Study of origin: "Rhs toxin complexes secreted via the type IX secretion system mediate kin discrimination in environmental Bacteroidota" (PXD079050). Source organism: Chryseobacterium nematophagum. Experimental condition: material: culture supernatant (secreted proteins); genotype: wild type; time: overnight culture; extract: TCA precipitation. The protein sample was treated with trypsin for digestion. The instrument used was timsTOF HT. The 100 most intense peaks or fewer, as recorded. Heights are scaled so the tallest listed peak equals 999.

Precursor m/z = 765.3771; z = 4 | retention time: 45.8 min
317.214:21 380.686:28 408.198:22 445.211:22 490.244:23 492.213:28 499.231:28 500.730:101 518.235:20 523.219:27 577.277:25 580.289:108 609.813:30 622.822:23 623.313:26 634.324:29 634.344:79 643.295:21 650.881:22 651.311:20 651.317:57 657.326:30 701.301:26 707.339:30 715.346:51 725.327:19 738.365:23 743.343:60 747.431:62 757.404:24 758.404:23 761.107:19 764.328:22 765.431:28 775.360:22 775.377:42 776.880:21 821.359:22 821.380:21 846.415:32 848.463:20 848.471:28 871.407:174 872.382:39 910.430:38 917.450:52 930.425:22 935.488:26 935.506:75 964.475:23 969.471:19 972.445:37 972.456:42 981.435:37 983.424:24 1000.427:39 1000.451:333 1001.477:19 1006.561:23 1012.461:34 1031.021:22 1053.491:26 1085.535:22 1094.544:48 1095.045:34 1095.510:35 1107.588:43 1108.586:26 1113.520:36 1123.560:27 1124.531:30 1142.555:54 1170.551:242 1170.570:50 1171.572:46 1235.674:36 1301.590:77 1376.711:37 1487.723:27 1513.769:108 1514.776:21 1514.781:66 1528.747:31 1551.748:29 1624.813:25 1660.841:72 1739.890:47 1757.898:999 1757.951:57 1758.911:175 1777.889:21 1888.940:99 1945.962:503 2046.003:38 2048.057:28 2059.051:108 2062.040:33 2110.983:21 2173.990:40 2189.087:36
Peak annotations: y3 317.214 | y6 634.344 | y7 747.431 | y8 848.471 | y9 935.506 | y10 1006.561 | y11 1107.588 | y12 1235.674 | y14 1513.769 | y14 2+ 757.404 | y15 1660.841 | y16 1757.898 | y17 1888.940 | y18 1945.962 | y19 2059.051 | y20 2+ 1094.544 | b6 580.289 | b7 743.343 | b8 871.407 | b9 1000.451 | b9 2+ 500.730 | b10 1113.520 | b11 1170.551 | b12 1301.590 | b12 2+ 651.311 | y16-H2O 1739.890 | y18-H2O 2+ 964.475 | y20-H2O 2+ 1085.535 | b7-H2O 725.327 | b9-NH3 983.424 | b9-NH3 2+ 492.213 | b10-H2O 1095.510 | b11-NH3 2+ 577.277 | b19-H2O 2+ 1053.491 | a9 972.456 | a11 1142.555 | parent-NH3 4+ 761.107 | int VNHG 408.198 | int PFYD 523.219 | int PFYDK 651.317 | y20 2+ iso1 1095.045 | y11 iso1 1108.586 | y14 iso1 1514.776 | y14 iso1 1514.781 | y16 iso1 1758.911
Potential peptides: {"AVNHGTYQQ[+0.9840]IGMPFYDKTASTLSTELGK": "98%"}
PTMs: deamidation on Q9; Monoisotopic mass: 3057.4754 Da; Matched intensity: 72%; Bonds covered: 17 of 27; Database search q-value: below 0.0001; Protein match: T9SS C-terminal target domain-containing protein (D1632_04700, A0A3M7LCL1); Location: 138-165; Species: Chryseobacterium nematophagum; Measured neutral mass: 3057.479 Da; Residues whose order the peaks leave open: A1-T6, Y15-D16, S23-E25, L26-K28